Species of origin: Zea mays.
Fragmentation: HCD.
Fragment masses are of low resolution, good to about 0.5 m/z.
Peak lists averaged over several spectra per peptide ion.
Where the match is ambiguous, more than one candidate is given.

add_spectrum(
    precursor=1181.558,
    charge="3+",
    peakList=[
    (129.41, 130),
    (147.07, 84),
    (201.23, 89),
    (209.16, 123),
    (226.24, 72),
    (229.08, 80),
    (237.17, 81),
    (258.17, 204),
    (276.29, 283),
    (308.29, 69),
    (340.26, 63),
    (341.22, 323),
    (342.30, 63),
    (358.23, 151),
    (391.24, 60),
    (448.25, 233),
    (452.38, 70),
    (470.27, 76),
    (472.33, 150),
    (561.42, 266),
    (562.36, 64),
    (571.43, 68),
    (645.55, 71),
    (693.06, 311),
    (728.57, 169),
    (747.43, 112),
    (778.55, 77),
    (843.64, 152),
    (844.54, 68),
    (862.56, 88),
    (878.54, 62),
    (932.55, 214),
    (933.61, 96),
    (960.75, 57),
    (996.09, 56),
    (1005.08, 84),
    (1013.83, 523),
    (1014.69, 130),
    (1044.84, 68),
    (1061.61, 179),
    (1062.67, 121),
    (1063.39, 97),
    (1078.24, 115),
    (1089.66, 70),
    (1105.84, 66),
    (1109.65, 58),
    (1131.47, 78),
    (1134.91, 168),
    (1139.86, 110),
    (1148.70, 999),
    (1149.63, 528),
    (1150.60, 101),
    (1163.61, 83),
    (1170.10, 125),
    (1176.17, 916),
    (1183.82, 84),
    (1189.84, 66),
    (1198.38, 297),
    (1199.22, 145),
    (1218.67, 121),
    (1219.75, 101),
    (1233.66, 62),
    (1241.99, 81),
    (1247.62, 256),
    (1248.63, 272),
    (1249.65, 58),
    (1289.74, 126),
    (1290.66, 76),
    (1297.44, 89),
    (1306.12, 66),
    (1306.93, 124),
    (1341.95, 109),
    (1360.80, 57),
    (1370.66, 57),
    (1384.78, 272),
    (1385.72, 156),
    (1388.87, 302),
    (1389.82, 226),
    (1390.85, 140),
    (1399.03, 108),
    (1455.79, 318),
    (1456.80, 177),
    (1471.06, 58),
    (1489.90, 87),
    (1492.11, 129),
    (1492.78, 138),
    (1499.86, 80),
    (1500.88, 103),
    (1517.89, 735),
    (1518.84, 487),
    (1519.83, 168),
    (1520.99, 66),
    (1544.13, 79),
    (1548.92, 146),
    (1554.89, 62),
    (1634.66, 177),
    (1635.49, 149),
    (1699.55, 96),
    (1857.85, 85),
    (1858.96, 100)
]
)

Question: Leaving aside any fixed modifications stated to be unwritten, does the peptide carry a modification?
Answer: No modifications to list.

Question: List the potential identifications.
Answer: EVEVFSLREEAVEPQDMVAHVSEANGELGDEK
Chance of being right: 99%
Competing matches: none

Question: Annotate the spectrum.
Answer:
y(2)	276.29
y(3)	391.24
y(4)	448.25
y(5)	561.42
y(7)	747.43
y(9)	932.55
y(10)	1061.61
y(12)	1247.62
y(13)	1384.78
y(13)^2	693.06
y(14)	1455.79
y(14)^2	728.57
y(15)	1554.89
y(16)^2	843.64
y(19)^2	1013.83
y(20)^2	1078.24
y(28)^2	1544.13
y(30)^3	1105.84
b(3)	358.23
b(8)	960.75
b(9)	1089.66
b(11)	1289.74
b(11)^2	645.55
b(12)	1388.87
b(13)	1517.89
b(18)^2	1044.84
b(21)^2	1198.38
b(22)^2	1241.99
b(23)^2	1306.12
b(24)^2	1341.95
b(25)^2	1399.03
b(27)^2	1492.11
b(30)^2	1634.66
y(2)-H2O	258.17
b(3)-H2O	340.26
b(13)-H2O	1499.86
b(13)-NH3	1500.88
b(20)-H2O^2	1139.86
b(23)-H2O^2	1297.44
a(2)	201.23
a(12)	1360.80
a(13)	1489.90
y(11) or b(20)^2	1148.70
b(10) or y(23)-H2O^2	1218.67
y(5) iso1	562.36
y(9) iso1	933.61
y(10) iso1	1062.67
b(11) iso1	1290.66
y(13) iso1	1385.72
b(12) iso1	1389.82
y(14) iso1	1456.80
b(13) iso1	1518.84

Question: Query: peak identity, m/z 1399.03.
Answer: The ion b(25)^2 accounts for m/z 1399.03: the first 25 residues (EVEVFSLREEAVEPQDMVAHVSEAN), charge 2+.